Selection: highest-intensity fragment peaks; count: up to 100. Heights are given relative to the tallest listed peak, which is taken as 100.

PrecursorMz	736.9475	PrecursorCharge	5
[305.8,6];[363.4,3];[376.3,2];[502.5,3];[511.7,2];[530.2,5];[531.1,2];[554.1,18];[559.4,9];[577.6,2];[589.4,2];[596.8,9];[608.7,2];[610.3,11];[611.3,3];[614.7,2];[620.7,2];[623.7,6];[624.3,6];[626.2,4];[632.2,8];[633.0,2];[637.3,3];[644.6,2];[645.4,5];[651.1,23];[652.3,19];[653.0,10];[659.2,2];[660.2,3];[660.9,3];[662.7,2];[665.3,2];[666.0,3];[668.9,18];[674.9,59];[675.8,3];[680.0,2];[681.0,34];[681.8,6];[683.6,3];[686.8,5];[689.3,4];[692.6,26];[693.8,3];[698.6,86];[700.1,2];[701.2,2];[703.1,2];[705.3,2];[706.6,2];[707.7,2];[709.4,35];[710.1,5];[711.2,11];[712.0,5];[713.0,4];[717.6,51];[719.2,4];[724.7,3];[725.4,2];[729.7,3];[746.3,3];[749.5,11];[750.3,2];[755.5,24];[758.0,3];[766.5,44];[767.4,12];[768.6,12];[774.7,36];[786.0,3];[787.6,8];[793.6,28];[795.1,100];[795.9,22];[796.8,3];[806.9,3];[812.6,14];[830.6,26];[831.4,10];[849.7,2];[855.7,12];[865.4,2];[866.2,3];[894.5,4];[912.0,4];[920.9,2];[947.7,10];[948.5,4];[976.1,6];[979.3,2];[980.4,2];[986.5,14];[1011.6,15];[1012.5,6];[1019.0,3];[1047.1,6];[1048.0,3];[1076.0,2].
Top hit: LK[+229.1629]TDNAGDQHGGGGGGGGGAGAAGGGGGGENYDDPHK[+229.1629]
Estimated probability: 0.99
Elemental formula: C144[13C]8H232N48[15N]2O57; Bond coverage: 12 of 36; Precursor neutral mass: 3679.701 Da
Peak annotations: {"376.3": "y1+", "610.3": "y3+", "559.4": "y7++", "681.0": "y10++", "795.1": "y14++", "830.6": "y15++", "947.7": "b20++", "651.1": "b21+++", "1011.6": "b22++", "674.9": "b22+++", "698.6": "b23+++", "717.6": "b24+++", "755.5": "b26+++", "774.7": "b27+++", "793.6": "b28+++", "812.6": "b29+++", "766.5": "y13++ or y26-H2O+++", "986.5": "y6-NH3+ or b33+++", "611.3": "y3+ isotope"}

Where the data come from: Taxon: Homo sapiens. The sample: strain: SH-SY5Y; material: cell lysate; extract: streptavidin enrichment of probe-labelled proteins. Proteolysis: trypsin. Precursors were fragmented using CID; instrument: Orbitrap Fusion Lumos. Fragment tolerance: 0.5 m/z.